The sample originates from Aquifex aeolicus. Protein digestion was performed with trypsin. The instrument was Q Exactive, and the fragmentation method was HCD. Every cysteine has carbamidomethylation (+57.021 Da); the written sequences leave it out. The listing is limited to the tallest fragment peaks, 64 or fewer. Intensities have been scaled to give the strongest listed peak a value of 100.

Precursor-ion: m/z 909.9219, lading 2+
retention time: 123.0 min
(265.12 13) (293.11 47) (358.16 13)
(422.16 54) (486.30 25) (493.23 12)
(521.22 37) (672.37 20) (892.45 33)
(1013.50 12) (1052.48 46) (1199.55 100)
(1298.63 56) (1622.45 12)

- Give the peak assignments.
  y4 at 486.30; y6 at 672.37; y8 at 892.45; y9 at 1052.48; y10 at 1199.55; b2 at 293.11; b3 at 422.16; b4 at 521.22; a2 at 265.12; a4 at 493.23; int(EEV) at 358.16

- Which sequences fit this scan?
  YEEVVFCGYGEPTLR
Match confidence: very high, 99%

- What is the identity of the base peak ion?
  It is y10 at m/z 1199.55: the last 10 residues (FCGYGEPTLR), charge 1+.

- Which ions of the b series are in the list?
  b2, b3 and b4.

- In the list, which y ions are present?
  y4, y6, y8, y9 and y10.